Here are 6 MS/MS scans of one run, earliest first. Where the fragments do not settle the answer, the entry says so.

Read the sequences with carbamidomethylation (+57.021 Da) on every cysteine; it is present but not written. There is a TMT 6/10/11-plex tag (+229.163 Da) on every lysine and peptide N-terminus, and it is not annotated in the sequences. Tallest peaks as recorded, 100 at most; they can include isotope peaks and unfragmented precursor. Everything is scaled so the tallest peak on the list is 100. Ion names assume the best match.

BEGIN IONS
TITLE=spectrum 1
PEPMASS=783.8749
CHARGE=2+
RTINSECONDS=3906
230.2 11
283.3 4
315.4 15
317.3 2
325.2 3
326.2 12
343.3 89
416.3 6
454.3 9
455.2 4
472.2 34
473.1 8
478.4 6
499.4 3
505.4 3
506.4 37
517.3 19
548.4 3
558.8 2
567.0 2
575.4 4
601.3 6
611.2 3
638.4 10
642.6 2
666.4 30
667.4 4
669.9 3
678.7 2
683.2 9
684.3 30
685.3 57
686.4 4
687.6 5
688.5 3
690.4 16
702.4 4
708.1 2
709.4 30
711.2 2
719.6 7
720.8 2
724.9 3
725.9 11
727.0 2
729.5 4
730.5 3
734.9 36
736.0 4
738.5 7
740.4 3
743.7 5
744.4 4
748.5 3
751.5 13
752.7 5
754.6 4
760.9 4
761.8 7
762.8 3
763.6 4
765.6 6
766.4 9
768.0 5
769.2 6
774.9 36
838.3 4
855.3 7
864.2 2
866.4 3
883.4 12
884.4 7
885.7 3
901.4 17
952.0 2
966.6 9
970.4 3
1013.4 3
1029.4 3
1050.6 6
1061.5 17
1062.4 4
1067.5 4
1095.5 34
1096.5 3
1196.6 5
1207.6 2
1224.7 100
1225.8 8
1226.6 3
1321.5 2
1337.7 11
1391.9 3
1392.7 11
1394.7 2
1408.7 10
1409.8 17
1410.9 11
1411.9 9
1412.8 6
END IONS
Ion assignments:
mz,ion
472.2,y4
601.3,y5
901.4,y8
1061.5,y9
506.4,b2
666.4,b3
966.6,b6
1095.5,b7
1392.7,b10
325.2,y3-18
326.2,y3-17
454.3,y4-18
883.4,y8-18
315.4,a1
478.4,a2
638.4,a3
1067.5,a7
343.3,y3 or b1
1224.7,y10 or b8
774.9,parent-18^2
473.1,y4+i
667.4,b3+i
1062.4,y9+i
1096.5,b7+i
Peptide: LYCN[Deamidated]GQEEPAR (highly likely, 85%) or LYCNGQ[Deamidated]EEPAR (less likely, 5%)

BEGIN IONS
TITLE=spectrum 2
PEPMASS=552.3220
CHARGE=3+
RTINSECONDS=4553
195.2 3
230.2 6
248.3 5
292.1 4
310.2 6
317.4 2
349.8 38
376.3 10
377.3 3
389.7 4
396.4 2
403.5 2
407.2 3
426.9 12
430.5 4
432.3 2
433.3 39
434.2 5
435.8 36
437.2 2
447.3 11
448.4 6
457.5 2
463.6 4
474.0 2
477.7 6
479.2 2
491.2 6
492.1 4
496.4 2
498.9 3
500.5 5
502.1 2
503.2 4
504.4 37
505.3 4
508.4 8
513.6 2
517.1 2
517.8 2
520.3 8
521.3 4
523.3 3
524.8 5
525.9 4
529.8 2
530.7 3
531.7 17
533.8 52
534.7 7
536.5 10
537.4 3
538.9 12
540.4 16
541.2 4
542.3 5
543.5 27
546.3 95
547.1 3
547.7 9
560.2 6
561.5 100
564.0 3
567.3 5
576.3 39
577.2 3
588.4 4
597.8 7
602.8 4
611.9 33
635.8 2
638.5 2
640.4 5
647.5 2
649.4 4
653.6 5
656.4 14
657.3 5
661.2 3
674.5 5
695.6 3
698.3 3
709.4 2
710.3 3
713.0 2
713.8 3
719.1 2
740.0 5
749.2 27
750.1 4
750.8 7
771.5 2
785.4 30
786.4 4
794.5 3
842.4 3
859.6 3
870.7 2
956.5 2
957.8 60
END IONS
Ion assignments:
mz,ion
376.3,y1
433.3,y2
504.4,y3
561.5,y4
349.8,y5^2
435.8,y7^2
447.3,y11^3
430.5,b2
543.5,b3
656.4,b4
785.4,b5
957.8,b7
576.3,b9^2
611.9,b10^2
426.9,y7-18^2
538.9,b8-18^2
547.7,b8^2 or y9-18^2
546.3,parent-18^3
377.3,y1+i
434.2,y2+i
505.3,y3+i
657.3,b4+i
786.4,b5+i
Peptide: SLLLEGDHGAGK (almost certain, 99%)

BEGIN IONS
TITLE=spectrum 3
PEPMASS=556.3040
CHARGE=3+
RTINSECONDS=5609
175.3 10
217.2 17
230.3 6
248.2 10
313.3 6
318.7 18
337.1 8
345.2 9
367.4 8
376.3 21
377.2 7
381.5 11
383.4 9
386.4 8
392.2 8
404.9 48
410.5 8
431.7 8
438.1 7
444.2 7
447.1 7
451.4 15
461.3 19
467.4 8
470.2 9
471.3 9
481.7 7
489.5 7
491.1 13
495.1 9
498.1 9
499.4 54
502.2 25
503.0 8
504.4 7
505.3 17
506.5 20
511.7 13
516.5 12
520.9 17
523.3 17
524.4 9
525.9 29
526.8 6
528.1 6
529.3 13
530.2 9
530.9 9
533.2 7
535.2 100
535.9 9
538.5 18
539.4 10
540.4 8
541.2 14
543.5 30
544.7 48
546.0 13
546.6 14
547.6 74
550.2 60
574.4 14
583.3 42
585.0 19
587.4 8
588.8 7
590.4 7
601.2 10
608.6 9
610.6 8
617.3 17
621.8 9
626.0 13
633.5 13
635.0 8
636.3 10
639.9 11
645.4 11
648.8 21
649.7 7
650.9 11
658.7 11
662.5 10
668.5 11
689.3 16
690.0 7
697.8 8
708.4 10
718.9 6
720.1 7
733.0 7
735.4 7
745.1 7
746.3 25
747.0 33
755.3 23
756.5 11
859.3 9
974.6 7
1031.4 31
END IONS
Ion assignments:
mz,ion
502.2,y4
617.3,y5
746.3,y6
859.3,y7
974.6,y8
1031.4,y9
585.0,y10^2
386.4,b2
499.4,b3
636.3,b4
318.7,b4^2
404.9,b6^2
525.9,b8^2
583.3,b9^2
639.9,b10^2
689.3,b11^2
747.0,b12^2
471.3,a3
550.2,parent-18^3
503.0,y4+i
Peptide: GVIHGDLEDIVN[Deamidated]R (almost certain, 98%)

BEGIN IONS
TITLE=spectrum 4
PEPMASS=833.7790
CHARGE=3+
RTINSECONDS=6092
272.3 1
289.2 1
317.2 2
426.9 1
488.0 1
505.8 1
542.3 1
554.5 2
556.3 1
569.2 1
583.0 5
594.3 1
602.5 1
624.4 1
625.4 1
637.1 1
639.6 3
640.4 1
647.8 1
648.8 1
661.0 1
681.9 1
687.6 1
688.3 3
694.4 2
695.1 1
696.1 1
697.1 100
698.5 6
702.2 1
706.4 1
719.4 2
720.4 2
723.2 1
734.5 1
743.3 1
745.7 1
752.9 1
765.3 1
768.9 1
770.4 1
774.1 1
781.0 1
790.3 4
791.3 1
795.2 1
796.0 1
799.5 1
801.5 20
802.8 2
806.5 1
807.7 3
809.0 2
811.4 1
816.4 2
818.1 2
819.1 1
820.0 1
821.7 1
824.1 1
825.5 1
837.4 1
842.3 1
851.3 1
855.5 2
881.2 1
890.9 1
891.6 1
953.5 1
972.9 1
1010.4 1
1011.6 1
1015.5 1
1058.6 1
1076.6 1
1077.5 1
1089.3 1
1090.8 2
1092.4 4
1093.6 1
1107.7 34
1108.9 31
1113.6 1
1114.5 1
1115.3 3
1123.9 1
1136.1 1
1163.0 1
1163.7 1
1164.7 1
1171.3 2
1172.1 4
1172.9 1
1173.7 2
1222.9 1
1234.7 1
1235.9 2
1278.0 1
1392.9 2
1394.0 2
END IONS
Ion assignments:
mz,ion
790.3,y7
1107.7,y10
554.5,y10^2
1092.4,y20^2
317.2,b1
583.0,b9^2
639.6,b10^2
1392.9,b11
697.1,b11^2
791.3,y7+i
1394.0,b11+i
Peptide: SPARPLPSELDPGYAYGNLPR (almost certain, 99%)

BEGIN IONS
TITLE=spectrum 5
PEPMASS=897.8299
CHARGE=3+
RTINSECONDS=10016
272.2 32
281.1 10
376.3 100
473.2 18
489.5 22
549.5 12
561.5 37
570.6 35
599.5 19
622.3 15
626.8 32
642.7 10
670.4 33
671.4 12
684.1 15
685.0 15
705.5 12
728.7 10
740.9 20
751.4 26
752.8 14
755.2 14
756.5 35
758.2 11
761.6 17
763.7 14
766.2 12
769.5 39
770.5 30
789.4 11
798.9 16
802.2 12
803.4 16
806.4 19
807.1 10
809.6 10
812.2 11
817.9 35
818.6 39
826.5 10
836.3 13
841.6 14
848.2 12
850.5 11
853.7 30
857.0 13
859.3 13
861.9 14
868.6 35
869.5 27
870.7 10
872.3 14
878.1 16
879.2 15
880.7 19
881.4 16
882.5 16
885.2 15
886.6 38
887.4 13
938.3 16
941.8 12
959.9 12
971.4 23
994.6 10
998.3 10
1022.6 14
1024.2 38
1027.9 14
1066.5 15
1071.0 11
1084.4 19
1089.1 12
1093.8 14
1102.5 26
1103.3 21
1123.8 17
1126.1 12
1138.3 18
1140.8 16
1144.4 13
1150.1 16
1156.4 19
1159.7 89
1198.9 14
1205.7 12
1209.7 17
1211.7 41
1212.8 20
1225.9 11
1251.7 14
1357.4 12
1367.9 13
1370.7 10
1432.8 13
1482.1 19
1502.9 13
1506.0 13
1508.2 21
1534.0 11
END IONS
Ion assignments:
mz,ion
376.3,y1
489.5,y2
994.6,y6
1211.7,y8
670.4,b4
868.6,b6
570.6,b9^2
626.8,b10^2
1367.9,b11
740.9,b12^2
971.4,b16^2
850.5,b6-18
769.5,b5 or b13^2
671.4,b4+i
1212.8,y8+i
Peptide: Q[Deamidated]TPIVVGTLLDLGCNEDFIK (highly likely, 85%) or something else (less likely, 15%)

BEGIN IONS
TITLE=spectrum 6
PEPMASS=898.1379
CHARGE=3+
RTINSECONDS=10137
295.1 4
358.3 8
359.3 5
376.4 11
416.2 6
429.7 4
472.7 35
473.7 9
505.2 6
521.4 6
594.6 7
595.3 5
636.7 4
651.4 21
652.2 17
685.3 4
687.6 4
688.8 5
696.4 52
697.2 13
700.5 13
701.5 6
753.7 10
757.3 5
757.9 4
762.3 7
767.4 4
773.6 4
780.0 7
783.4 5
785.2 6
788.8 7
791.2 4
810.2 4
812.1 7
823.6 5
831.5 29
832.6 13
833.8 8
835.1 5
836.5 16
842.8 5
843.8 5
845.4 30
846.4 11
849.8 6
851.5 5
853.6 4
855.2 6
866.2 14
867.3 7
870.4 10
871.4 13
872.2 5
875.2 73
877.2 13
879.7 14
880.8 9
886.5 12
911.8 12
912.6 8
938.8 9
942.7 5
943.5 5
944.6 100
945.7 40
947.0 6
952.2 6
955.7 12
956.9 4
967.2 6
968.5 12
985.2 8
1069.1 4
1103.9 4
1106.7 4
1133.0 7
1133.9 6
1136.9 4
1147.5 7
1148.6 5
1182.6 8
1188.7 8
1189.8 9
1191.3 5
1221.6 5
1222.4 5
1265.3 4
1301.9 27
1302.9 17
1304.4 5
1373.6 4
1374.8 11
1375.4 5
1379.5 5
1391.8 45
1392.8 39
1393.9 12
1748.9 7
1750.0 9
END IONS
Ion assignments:
mz,ion
376.4,y1
783.4,y4
870.4,y5
1147.5,y7
1391.8,y9
696.4,y9^2
1748.9,y12
875.2,y12^2
700.5,b5
831.5,b6
944.6,b7
1301.9,b10
651.4,b10^2
773.6,b12^2
955.7,b15^2
358.3,y1-18
866.2,y12-18^2
1188.7,b9 or y18^2
701.5,b5+i
832.6,b6+i
945.7,b7+i
1148.6,y7+i
1302.9,b10+i
1392.8,y9+i
1750.0,y12+i
Peptide: SIAAQMIPFLPFYNSMM[Oxidation]EK (more likely than not, 80%) or SIAAQMIPFLPFYNSM[Oxidation]MEK (less likely, 15%)

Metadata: Sample organism: Paratrimastix pyriformis. The sample: material: cells; tmt channels: differential centrifugation subcellular fractions (LOPIT). The protein sample was treated with trypsin for digestion. Instrument: Orbitrap Fusion, CID. Fragments were measured at unit resolution, so match them within 0.5 m/z.